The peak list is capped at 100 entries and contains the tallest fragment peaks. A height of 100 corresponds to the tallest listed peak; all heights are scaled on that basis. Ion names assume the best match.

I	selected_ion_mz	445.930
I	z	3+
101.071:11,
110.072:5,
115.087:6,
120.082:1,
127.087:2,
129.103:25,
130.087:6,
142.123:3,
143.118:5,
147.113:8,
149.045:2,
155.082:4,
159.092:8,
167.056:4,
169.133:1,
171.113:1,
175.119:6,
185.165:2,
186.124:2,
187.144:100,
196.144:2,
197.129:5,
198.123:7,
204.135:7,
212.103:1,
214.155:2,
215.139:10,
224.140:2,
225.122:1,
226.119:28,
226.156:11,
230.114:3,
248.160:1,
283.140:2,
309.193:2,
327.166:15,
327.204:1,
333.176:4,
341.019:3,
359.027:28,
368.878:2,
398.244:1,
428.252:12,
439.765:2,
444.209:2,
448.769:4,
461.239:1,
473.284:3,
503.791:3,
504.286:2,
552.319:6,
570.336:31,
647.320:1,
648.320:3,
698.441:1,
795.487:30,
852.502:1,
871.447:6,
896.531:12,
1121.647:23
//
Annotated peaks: 175.119 [y1 +R] | 473.284 [y4 +GLQ] | 570.336 [y5 +P] | 795.487 [y7 +PK] | 398.244 [y7^2] | 896.531 [y8 +T] | 448.769 [y8^2] | 1121.647 [y10 +PQ] | 215.139 [b2 +TL] | 439.765 [y8-H2O^2] | 503.791 [y9-H2O^2] | 504.286 [y9-NH3^2] | 552.319 [y10-H2O^2] | 197.129 [b2-H2O] | 187.144 [a2] | 127.087 [internal-PG-CO] | 143.118 [internal-GL-CO] | 155.082 [internal-PG] | 171.113 [internal-GL] | 198.123 [internal-PQ-CO] | 212.103 [internal-QT-H2O] | 226.119 [internal-PQ] | 226.156 [internal-PK] | 230.114 [internal-QT] | 309.193 [internal-TPK-H2O] | 327.166 [internal-PQT] | 327.204 [internal-TPK] | 101.071 [imm. Q]
Putative IDs: {"TLPQTPKPGLQR": "99%"}
PTMs: none
Calculated monoisotopic mass: 1334.7670 Da
Backbone bonds with an ion: 6 of 11
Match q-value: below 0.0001
Precursor neutral mass: 1334.768 Da
Order taken from the database: T1-L2, P3-Q4, P6-K7, G9-Q11

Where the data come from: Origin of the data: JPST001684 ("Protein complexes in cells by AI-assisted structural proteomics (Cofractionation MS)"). Species: Bacillus subtilis subsp. subtilis str. 168. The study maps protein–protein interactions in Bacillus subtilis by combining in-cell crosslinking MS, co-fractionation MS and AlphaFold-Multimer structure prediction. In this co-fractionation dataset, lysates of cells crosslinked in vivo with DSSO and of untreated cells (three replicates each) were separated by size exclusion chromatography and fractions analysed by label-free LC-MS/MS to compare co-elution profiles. Conditions of this sample: strain: 168. The enzyme used for digestion was trypsin. Instrument = Q Exactive.